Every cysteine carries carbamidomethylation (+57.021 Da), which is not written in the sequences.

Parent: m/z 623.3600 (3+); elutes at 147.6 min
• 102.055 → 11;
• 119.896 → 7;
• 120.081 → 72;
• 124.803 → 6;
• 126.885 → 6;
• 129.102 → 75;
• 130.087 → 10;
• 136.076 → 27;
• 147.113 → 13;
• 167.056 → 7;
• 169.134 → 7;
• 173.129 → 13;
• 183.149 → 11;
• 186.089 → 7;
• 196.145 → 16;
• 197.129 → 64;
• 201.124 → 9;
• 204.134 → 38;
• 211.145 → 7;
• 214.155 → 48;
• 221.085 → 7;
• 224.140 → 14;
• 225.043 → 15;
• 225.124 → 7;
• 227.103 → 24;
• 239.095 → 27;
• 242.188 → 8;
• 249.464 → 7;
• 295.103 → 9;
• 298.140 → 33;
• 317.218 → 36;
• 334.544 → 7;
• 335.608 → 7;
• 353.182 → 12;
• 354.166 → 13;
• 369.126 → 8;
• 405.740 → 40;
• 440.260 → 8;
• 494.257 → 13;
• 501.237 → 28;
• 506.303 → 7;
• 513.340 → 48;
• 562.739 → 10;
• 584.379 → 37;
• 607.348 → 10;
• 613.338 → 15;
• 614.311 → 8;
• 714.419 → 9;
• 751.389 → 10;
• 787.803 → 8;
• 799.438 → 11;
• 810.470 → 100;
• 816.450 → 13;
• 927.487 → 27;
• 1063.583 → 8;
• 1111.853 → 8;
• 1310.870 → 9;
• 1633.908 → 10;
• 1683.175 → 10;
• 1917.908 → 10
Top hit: QIEFLKGQLPEAPVIGK at M+1 (0.85)
Modifications: none | Formula: C87H143N21O24 | Explained intensity: 72% | Protein: Double-stranded RNA-specific adenosine deaminase (ADAR, P55265) | Position in protein: 43-59 | Neutral mass: 1867.058 Da (M+1 peak) | Residues the ladder does not order: Q1-L9, P10-E11, P13-V14
Assignments: imm E (102.055) | imm F (120.081) | y1-H2O (129.102) | y1-NH3 (130.087) | y1 (147.113) | internal PV-CO (169.134) | internal LP-CO (183.149) | internal GQ (186.089) | internal PV (197.129) | y2 (204.134) | internal LP (211.145) | a2 (214.155) | b2-H2O (224.140) | b2-NH3 (225.124) | internal PE (227.103) | internal LK (242.188) | internal PEA (298.140) | y3 (317.218) | b3-H2O (353.182) | b3-NH3 (354.166) | y8++ (405.740) | b4-NH3 (501.237) | y5 (513.340) | y6 (584.379) | internal PEAPVI (607.348) | b5-H2O (613.338) | b7-NH3 (799.438) | y8 (810.470) | b8-NH3 (927.487)

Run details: Organism: Homo sapiens. Sample conditions: material: peripheral blood mononuclear cells; treatment: inflammatory stimulation plus dexamethasone; extract: nuclear proteins; method: Q Exactive LC-MS/MS. The proteins underwent trypsin digestion. Precursor fragmentation: HCD.